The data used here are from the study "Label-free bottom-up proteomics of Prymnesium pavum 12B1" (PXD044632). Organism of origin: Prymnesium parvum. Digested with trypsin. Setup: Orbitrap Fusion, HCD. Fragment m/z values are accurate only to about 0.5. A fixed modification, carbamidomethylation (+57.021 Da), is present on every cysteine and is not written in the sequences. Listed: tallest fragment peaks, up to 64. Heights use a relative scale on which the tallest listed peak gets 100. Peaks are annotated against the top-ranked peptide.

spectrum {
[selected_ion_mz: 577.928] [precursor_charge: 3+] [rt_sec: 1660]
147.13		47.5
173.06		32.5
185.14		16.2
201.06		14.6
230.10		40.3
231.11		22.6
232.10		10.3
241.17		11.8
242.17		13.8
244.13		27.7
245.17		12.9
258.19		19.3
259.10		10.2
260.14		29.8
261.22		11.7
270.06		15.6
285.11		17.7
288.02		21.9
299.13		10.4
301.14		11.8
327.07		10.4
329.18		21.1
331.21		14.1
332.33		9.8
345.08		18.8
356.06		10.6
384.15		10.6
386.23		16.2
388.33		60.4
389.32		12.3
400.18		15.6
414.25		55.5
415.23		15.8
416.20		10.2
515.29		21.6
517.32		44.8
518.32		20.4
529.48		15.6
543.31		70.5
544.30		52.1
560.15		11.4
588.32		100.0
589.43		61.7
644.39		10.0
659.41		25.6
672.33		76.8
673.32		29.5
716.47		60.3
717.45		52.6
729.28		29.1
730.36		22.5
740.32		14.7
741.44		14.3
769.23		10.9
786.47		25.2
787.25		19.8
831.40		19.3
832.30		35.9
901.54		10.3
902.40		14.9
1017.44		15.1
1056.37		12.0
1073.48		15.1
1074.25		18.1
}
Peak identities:
147.13	y1
260.14	y2
285.11	b3
331.21	y3
386.23	a4
388.33	y4
389.32	y4 isotope
414.25	b4
415.23	b4 isotope
515.29	a5
517.32	y5
518.32	y5 isotope
543.31	b5
588.32	y6
659.41	y7
672.33	b6
673.32	b6 isotope
716.47	y8
729.28	b7
786.47	b8
831.40	y9
901.54	b9
1073.48	b11
Candidate: RGAEEEGGDDGAAEGAIK
Probability correct: 99%
Close rivals: none close
Matched intensity: 51%
Backbone bonds with an ion: 15 of 17
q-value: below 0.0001
From protein: Nucleosome assembly protein (AB1Y20_007743, A0AB34IVX3)
Residues: 9-26
Measured neutral mass: 1730.762 Da